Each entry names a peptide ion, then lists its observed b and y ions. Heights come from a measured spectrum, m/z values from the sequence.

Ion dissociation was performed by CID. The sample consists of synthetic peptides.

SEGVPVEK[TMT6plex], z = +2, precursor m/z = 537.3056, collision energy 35
217.082[60] = b2; 274.103[130] = b3; 351.223[410] = y4(2+);
373.172[340] = b4; 376.276[30] = y1; 429.268[20] = y6(2+);
505.318[220] = y2; 569.293[20] = b6; 604.387[20] = y3;
698.336[10] = b7; 701.440[999] = y4; 857.529[10] = y6

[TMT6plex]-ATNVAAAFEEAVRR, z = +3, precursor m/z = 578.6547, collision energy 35
175.119[100] = y1; 251.166[130] = y4(2+); 301.207[40] = b1;
315.688[130] = y5(2+); 331.220[20] = y2; 380.209[60] = y6(2+);
402.255[20] = b2; 430.288[30] = y3; 453.743[50] = y7(2+);
489.262[100] = y8(2+); 501.326[60] = y4; 516.298[300] = b3;
524.780[50] = y9(2+); 560.299[50] = y10(2+); 609.833[20] = y11(2+);
615.366[360] = b4; 630.368[60] = y5; 666.855[50] = y12(2+);
686.403[210] = b5; 717.378[150] = y13(2+); 757.441[220] = b6;
759.411[80] = y6; 780.423[999] = b13(2+); 828.478[290] = b7;
906.479[30] = y7; 975.546[40] = b8; 977.516[30] = y8;
1048.553[10] = y9; 1104.589[60] = b9; 1233.631[30] = b10;
1403.737[20] = b12

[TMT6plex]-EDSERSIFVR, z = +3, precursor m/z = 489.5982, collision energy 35
175.119[60] = y1; 274.187[20] = y2; 359.213[50] = b1;
389.240[210] = y6(2+); 421.256[100] = y3; 423.711[90] = b5(2+);
453.761[30] = y7(2+); 467.227[30] = b6(2+); 474.240[460] = b2;
497.277[999] = y8(2+); 523.769[70] = b7(2+); 534.340[60] = y4;
554.791[50] = y9(2+); 561.272[50] = b3; 597.304[320] = b8(2+);
621.372[140] = y5; 646.838[280] = b9(2+); 690.314[80] = b4

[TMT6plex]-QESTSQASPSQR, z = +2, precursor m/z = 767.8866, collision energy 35
303.178[10] = y2; 358.229[200] = b1; 481.239[20] = y9(2+);
487.262[519] = y4; 574.294[290] = y5; 645.331[170] = y6;
675.351[160] = b4; 860.422[170] = y8; 890.442[230] = b6;
961.479[500] = b7; 1048.511[999] = b8; 1145.564[10] = b9;
1177.544[270] = y11; 1232.596[30] = b10; 1360.654[100] = b11

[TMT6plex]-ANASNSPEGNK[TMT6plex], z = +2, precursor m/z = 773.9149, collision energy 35
301.207[139] = b1; 376.276[372] = y1; 387.221[46] = y5(2+);
415.250[209] = b2; 486.287[209] = b3; 487.759[93] = y7(2+);
490.319[116] = y2; 531.275[93] = y8(2+); 547.340[999] = y3;
566.793[46] = y9(2+); 573.319[163] = b4; 623.815[46] = y10(2+);
676.383[23] = y4; 687.362[534] = b5; 860.468[256] = y6;
974.510[279] = y7; 1000.490[511] = b8; 1057.511[163] = b9;
1061.542[302] = y8; 1132.580[279] = y9; 1171.554[232] = b10;
1246.623[302] = y10